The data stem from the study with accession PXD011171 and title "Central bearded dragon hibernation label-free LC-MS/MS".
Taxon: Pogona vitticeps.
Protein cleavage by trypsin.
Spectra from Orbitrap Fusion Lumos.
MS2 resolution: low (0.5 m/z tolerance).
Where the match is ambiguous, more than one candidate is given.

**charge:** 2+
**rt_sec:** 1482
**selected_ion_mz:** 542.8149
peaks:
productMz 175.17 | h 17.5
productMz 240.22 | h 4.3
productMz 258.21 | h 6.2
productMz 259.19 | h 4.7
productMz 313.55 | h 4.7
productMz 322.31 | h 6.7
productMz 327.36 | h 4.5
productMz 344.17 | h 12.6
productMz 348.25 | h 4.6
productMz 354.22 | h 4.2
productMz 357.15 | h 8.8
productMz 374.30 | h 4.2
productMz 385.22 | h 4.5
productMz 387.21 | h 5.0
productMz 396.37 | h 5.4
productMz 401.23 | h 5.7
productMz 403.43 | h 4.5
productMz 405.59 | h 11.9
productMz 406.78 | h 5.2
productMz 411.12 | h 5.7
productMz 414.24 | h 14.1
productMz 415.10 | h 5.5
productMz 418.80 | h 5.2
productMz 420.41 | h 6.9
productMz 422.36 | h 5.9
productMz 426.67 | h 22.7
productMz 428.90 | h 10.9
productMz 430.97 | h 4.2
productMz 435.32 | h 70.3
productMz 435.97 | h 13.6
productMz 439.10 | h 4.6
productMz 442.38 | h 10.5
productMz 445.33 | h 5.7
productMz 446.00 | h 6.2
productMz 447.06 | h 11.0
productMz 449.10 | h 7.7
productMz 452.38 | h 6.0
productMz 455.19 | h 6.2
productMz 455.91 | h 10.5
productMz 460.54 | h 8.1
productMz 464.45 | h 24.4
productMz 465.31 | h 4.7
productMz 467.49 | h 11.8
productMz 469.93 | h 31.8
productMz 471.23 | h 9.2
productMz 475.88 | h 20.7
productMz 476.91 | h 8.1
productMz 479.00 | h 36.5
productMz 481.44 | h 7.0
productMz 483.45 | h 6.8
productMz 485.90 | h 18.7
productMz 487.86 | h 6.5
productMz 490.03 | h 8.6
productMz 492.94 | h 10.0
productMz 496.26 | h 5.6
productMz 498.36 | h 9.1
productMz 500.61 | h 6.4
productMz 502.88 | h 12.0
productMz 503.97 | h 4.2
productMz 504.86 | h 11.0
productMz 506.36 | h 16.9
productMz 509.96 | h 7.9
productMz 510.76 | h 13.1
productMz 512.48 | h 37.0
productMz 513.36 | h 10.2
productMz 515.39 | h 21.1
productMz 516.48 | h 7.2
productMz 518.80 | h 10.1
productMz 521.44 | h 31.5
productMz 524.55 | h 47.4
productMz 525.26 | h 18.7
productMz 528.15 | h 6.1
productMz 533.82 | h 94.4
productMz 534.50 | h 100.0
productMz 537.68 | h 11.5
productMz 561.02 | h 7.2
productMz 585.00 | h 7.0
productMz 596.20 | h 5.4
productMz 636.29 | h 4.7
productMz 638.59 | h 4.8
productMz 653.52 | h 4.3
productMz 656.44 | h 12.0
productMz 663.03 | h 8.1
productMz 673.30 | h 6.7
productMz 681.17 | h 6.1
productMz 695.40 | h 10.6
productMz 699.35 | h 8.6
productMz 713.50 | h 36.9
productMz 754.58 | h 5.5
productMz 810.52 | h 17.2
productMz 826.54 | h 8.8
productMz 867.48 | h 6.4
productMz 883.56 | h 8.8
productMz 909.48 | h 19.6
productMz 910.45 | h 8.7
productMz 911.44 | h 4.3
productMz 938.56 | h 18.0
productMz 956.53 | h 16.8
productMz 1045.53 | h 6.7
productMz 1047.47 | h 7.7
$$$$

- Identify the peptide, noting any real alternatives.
  GGSGLGPRKQK, probability 0.99

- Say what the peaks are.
  y2-NH3 (258.21), b5-H2O (354.22), y3-H2O (385.22), y3 (403.43), y8++ (442.38), b10++ (469.93), y9++ (485.90), parent-H2O++ (533.82), y5 (656.44), y6 (713.50), b9 (810.52), y7 (826.54), y8 (883.56), b10 (938.56)

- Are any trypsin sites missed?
  Missed sites: 2, after R8 and K9.